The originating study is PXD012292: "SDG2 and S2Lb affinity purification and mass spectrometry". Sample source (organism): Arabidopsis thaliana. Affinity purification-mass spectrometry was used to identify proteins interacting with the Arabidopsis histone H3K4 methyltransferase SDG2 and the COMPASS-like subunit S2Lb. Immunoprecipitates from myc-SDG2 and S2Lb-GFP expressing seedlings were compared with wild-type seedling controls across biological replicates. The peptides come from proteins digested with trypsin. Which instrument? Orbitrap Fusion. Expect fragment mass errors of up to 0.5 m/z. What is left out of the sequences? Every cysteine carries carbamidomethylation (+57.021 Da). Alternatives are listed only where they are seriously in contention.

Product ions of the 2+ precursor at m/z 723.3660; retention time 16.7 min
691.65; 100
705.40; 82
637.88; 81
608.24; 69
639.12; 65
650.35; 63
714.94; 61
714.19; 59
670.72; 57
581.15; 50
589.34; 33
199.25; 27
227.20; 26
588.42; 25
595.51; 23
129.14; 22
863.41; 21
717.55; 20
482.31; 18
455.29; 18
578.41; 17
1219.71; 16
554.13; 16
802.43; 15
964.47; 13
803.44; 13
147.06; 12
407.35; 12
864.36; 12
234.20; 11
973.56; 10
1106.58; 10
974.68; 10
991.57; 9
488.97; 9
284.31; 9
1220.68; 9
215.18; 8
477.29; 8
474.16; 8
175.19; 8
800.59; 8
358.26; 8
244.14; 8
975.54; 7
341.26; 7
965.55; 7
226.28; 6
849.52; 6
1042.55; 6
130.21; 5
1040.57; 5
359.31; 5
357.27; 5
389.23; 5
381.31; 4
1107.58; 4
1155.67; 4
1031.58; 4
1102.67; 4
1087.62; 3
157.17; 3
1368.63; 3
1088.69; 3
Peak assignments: 147.06 -> y1 +K, 234.20 -> y2 +S, 381.31 -> y3 +M[+15.9949], 482.31 -> y4 +T, 863.41 -> y7 +HED, 991.57 -> y8 +K, 1106.58 -> y9 +D, 1219.71 -> y10 +L, 227.20 -> b2 +II, 455.29 -> b4 +LD, 849.52 -> b7 +KHE, 964.47 -> b8 +D, 650.35 -> b11^2 +TM[+15.9949]S, 129.14 -> y1-18, 973.56 -> y8-18, 199.25 -> a2, 714.19 -> p-18^2, 864.36 -> y7 isotope, 965.55 -> b8 isotope, 1107.58 -> y9 isotope, 1220.68 -> y10 isotope
Possible sequences:
#1 IILDKHEDTM[+15.9949]SK (99%)
Monoisotopic mass: 1444.7232 Da | Precursor mass error: -4.0 ppm | Bonds covered: 9 of 11